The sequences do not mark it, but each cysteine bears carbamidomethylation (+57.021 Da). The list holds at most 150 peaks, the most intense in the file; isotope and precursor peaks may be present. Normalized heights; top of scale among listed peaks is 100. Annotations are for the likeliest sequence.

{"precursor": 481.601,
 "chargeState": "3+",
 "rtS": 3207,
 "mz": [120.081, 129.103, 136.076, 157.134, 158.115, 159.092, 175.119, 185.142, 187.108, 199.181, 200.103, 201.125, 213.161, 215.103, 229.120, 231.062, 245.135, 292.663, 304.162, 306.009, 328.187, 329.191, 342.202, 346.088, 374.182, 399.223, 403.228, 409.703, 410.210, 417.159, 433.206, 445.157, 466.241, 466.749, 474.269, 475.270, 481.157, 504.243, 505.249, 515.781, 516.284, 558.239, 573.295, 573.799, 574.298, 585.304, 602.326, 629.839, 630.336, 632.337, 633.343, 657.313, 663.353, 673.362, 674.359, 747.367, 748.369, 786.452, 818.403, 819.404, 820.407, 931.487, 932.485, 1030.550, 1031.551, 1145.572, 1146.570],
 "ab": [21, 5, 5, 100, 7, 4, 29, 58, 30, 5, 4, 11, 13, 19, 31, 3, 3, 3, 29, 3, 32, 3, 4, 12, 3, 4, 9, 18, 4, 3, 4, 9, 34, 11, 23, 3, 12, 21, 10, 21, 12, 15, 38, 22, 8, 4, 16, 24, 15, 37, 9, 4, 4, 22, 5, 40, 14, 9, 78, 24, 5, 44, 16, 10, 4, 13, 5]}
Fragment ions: 157.134 a2+, 175.119 y1+, 187.108 int. DV-CO, 201.125 int. ID-CO, 213.161 int. VL, 215.103 int. DV, 229.120 int. ID, 304.162 y2+, 328.187 int. IDV, 329.191 int. IDV isotope, 342.202 int. LID, 374.182 y6++, 399.223 int. DVLA, 409.703 y7++, 433.206 y3+, 466.241 y8++, 504.243 y4+, 505.249 y4+ isotope, 515.781 y9++, 516.284 y9++ isotope, 573.295 y10++, 573.799 y10++ isotope, 574.298 y10++ 2nd isotope, 629.839 y11++, 630.336 y11++ isotope, 632.337 y5+, 633.343 y5+ isotope, 747.367 y6+, 748.369 y6+ isotope, 818.403 y7+, 819.404 y7+ isotope, 820.407 y7+ 2nd isotope, 931.487 y8+, 932.485 y8+ isotope, 1030.550 y9+, 1031.551 y9+ isotope, 1145.572 y10+, 1146.570 y10+ isotope
Top candidate: ALIDVLADKAEER, 99%
Calculated mass: 1441.7777 Da
Cleavages seen: 11 of 12
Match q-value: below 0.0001
Observed mass: 1441.781 Da
Residues the ladder does not order: A1-L2

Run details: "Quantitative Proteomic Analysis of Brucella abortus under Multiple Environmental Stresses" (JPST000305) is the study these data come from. The origin of the sample is Brucella abortus. Sample conditions: strain: 104-M; material: cells. The digestion used trypsin. MS instrument: Q Exactive.